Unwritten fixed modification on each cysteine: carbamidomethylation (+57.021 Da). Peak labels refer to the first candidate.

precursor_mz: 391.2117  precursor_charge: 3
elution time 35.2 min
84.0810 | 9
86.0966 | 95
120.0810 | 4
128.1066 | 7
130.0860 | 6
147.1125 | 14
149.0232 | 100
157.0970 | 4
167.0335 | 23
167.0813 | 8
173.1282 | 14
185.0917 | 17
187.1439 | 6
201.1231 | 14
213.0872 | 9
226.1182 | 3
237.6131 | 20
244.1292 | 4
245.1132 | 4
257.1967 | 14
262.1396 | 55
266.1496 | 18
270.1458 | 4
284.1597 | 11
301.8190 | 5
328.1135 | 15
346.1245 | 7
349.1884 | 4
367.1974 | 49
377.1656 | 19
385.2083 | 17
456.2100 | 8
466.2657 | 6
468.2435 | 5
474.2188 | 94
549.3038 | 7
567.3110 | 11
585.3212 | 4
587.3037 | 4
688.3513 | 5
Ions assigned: 84.08 = imm(K-17); 86.10 = imm(L/I); 130.09 = y1-17; 147.11 = y1; 157.10 = int(PS-28); 167.08 = int(PS-18); 173.13 = a2; 185.09 = int(PS); 201.12 = b2; 213.09 = int(PD); 237.61 = y4^2+; 244.13 = y2-18; 245.11 = y2-17; 262.14 = y2; 266.15 = int(PSV-18); 284.16 = int(PSV); 328.11 = int(PDD); 367.20 = b4-18; 377.17 = y3; 385.21 = b4; 456.21 = y4-18; 466.27 = b5-18; 474.22 = y4; 567.31 = b6-18; 585.32 = b6; 587.30 = y5; 688.35 = y6
First choice: VTPSVTIPDDK
Match probability: 0.99
Mods: none | Elemental formula: C51H86N12O19 | Precursor mass error: +0.0 ppm | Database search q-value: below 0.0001 | From protein: Malate dehydrogenase (SMACR_07106, A0A8S8ZPP0) | Location: 191-201 | Stretches of unproven order: V1-T2, P3-S4

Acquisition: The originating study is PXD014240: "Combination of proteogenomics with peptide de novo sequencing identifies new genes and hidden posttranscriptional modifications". The origin of the sample is Sordaria macrospora. The sample: strain: R19027 (wild type); genotype: wild type; genome: PRJNA391581; material: mycelium; time: 7 days; medium: BMM liquid medium; method: trypsin digestion, pH 8. Peptides were generated by digestion with trypsin.